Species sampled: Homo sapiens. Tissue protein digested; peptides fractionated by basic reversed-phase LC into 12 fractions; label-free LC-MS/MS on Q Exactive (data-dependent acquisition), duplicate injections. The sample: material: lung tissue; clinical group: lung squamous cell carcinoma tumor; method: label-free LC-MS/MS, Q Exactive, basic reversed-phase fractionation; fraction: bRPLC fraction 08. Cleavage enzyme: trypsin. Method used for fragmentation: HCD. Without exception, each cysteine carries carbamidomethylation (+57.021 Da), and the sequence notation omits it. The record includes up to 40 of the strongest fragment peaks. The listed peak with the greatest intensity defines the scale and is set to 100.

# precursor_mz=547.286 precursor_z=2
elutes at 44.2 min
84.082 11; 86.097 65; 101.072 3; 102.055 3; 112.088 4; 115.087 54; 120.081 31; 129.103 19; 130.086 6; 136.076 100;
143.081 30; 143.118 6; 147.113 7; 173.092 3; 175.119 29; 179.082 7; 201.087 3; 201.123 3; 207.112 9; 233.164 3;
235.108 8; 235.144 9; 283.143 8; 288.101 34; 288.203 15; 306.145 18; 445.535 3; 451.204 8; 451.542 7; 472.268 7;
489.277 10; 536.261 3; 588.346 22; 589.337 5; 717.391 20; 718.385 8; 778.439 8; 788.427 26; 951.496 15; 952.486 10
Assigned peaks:
175.119 → y_1
288.203 → y_2
489.277 → y_4
588.346 → y_5
717.391 → y_6
788.427 → y_7
951.496 → y_8
143.081 → b_1
306.145 → b_2
115.087 → a_1
173.092 → internal AE-CO
201.087 → internal AE
201.123 → internal SL
207.112 → internal YA-CO
235.108 → internal YA
86.097 → L/I immonium
102.055 → E immonium
112.088 → R-NH3 immonium
136.076 → Y immonium
Putative peptide: [Carbamyl]-VYAEVNSLR
Confidence: 99%
Molecular formula: C47H76N14O16
Matched intensity: 68%
Backbone bonds with an ion: 7 of 8
Source protein: Casein kinase II subunit alpha' (CSNK2A2, P19784)